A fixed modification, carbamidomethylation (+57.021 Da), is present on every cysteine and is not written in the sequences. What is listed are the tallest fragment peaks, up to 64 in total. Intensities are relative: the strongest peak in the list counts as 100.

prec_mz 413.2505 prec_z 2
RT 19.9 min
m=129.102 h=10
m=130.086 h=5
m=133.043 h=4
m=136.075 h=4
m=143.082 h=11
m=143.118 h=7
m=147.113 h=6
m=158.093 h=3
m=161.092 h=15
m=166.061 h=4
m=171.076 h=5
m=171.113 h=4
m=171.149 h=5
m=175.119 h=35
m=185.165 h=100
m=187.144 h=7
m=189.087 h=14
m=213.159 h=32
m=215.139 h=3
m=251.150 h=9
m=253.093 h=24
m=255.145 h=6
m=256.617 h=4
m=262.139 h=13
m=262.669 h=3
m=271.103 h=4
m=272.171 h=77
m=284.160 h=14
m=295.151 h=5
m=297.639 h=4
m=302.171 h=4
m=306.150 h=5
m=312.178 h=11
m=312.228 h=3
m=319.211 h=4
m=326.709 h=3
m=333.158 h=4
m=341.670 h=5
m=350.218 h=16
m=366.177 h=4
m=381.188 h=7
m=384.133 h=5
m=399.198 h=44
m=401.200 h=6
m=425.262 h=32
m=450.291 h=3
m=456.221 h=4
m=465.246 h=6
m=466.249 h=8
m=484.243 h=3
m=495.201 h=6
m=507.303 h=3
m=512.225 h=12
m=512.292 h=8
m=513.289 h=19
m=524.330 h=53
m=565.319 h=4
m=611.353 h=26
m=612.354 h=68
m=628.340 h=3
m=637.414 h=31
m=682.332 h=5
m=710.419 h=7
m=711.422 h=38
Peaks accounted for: 175.12 [y1 +R], 312.18 [y2 +H], 425.26 [y3 +I], 524.33 [y4 +V], 262.67 [y4^2], 637.41 [y5 +L], 319.21 [y5^2], 189.09 [b2 +ST], 302.17 [b3 +L], 158.09 [y1-NH3], 295.15 [y2-NH3], 507.30 [y4-NH3], 171.08 [b2-H2O], 284.16 [b3-H2O], 161.09 [a2], 350.22 [int(VIH)]
Best match: STLVIHR, high, 99%
PTMs: none
Chemical formula: C36H64N12O10
Theoretical neutral mass: 824.4868 Da
Bonds covered: 5 of 6
Measured neutral mass: 824.486 Da

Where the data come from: Conditions of this sample: organism: Metallosphaera javensis and Candidatus Micrarchaeota ARM-1; material: whole cells; treatment: co-culture with symbiont ARM-1. The protease here was trypsin. Fragmentation by HCD; spectra measured on Orbitrap Exploris 480.